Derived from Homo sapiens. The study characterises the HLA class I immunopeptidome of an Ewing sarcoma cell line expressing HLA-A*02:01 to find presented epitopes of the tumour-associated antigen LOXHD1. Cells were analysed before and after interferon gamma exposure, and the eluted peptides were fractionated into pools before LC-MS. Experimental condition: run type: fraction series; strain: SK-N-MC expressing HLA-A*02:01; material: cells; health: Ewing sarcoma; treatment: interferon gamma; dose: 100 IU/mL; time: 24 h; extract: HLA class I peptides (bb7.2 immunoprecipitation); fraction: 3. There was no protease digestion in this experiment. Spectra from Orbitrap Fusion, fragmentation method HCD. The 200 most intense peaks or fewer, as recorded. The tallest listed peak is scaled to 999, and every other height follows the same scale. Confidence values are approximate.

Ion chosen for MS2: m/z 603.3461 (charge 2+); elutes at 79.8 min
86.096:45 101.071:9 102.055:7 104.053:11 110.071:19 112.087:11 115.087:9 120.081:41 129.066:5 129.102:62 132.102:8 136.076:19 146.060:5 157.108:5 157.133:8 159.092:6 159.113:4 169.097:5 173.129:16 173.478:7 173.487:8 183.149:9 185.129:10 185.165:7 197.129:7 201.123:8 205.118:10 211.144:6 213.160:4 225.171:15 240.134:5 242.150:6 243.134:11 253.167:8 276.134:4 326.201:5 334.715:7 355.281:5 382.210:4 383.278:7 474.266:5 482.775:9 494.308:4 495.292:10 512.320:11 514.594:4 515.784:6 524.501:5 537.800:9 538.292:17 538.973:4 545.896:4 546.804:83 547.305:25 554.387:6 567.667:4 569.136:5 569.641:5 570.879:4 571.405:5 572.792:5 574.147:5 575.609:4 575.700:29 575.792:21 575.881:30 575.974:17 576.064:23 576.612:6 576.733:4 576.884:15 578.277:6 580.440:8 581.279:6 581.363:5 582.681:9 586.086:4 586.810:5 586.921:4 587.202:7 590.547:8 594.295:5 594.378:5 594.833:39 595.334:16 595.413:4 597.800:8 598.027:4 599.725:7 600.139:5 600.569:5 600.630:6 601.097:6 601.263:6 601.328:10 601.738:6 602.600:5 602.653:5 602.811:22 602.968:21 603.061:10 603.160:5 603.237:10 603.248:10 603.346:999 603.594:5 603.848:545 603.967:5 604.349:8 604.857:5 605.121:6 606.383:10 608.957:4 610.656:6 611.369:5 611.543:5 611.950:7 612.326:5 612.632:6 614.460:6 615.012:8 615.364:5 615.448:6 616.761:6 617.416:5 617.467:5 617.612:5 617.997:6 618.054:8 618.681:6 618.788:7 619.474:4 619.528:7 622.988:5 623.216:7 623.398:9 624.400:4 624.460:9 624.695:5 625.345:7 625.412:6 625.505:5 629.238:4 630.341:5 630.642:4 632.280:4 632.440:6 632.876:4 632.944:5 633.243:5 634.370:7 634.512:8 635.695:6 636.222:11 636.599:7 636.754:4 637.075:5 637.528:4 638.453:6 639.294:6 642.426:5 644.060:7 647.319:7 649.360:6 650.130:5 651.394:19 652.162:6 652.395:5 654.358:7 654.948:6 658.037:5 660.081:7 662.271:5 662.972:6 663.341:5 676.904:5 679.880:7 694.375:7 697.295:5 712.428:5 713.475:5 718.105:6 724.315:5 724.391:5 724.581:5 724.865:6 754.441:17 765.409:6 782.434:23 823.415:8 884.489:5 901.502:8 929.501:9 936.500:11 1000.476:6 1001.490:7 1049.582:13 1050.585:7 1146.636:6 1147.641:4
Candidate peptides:
#1 RLLERMFQL (almost certain, 99%)
Mods: none | Calculated mass: 1204.6750 Da | Precursor mass error: +2.2 ppm | Intensity explained: 59% | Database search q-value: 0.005 | Protein: Glypican-6 (GPC6, Q9Y625) | Species: Homo sapiens | Neutral mass: 1204.678 Da
Fragment annotation:
  603.346 prec^2
  603.848 prec^2 M+1
  86.096 immonium L/I
  120.081 immonium F
  594.833 prec-17^2
  782.434 b6-17
  651.394 b5-17
  595.334 prec-17^2 M+1
  1049.582 y8
  104.053 immonium M
  936.500 y7
  112.087 immonium R-17
  512.320 b4
  243.134 y2-17
  495.292 b4-17
  101.071 immonium Q
  537.800 b8^2
  929.501 b7-17
  604.349 prec^2 M+2
  823.415 y6
  132.102 y1
  253.167 b2-17
  334.715 b5^2
  102.055 immonium E
  694.375 y5
  383.278 b3
  1050.585 y8 M+1
  242.150 y2-18
  652.395 b5-17 M+1
  355.281 a3
  326.201 b5-17^2
  494.308 b4-18